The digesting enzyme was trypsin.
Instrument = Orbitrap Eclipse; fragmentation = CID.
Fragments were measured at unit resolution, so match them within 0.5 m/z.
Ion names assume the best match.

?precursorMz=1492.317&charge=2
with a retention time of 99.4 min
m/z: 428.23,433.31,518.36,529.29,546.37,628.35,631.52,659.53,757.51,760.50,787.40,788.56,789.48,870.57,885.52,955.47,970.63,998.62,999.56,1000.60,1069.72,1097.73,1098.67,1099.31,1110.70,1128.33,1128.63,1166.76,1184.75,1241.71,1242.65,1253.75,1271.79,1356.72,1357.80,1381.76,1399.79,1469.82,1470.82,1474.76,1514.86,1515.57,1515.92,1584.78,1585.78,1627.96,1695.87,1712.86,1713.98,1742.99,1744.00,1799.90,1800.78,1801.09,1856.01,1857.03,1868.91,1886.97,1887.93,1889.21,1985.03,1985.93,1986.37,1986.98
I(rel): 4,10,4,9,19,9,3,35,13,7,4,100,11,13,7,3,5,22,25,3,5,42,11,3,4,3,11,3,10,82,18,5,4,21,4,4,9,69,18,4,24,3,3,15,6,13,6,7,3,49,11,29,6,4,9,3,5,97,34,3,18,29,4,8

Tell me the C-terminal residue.
Arginine, written R.

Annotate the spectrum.
428.23 is y4+, 628.35 is y6+ +VT, 757.51 is y7+ +E, 870.57 is y8+ +I, 999.56 is y9+ +E, 1128.63 is y10+ +E, 1241.71 is y11+ +L, 1356.72 is y12+ +D, 1469.82 is y13+ +L, 1584.78 is y14+ +D, 1712.86 is y15+ +Q, 1799.90 is y16+ +S, 1886.97 is y17+ +S, 1985.93 is y18+ +V, 433.31 is b1+ +[TMTpro]-Q, 546.37 is b2+ +L, 659.53 is b3+ +L, 788.56 is b4+ +E, 885.52 is b5+ +P, 998.62 is b6+ +L, 1097.73 is b7+ +V, 1184.75 is b8+ +S, 1271.79 is b9+ +S, 1399.79 is b10+ +Q, 1514.86 is b11+ +D, 1627.96 is b12+ +L, 1742.99 is b13+ +D, 1856.01 is b14+ +L, 1985.03 is b15+ +E, 1110.70 is y10-H2O+, 1695.87 is y15-NH3+, 1868.91 is y17-H2O+, 1166.76 is b8-H2O+, 1253.75 is b9-H2O+, 1381.76 is b10-H2O+, 518.36 is a2+, 631.52 is a3+, 760.50 is a4+, 970.63 is a6+, 1069.72 is a7+, 529.29 is y5+ or b2-NH3+, 789.48 is b4+ isotope, 1000.60 is y9+ isotope, 1098.67 is b7+ isotope, 1242.65 is y11+ isotope, 1357.80 is y12+ isotope, 1470.82 is y13+ isotope, 1585.78 is y14+ isotope, 1713.98 is y15+ isotope, 1744.00 is b13+ isotope, 1800.78 is y16+ isotope, 1857.03 is b14+ isotope, 1887.93 is y17+ isotope

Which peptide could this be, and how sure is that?
[TMTpro]-QLLEPLVSSQDLDLEEIEVTPVGR (99%)

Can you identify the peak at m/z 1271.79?
At m/z 1271.79: b9+, corresponding to the first 9 residues (QLLEPLVSS), charge 1+.

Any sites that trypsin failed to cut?
No.

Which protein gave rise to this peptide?
Ribosome maturation factor RimP (rimP, A0A291QH75), residues 11 to 34.

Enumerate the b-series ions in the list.
b1, b2, b3, b4, b5, b6, b7, b8, b9, b10, b11, b12, b13, b14 and b15.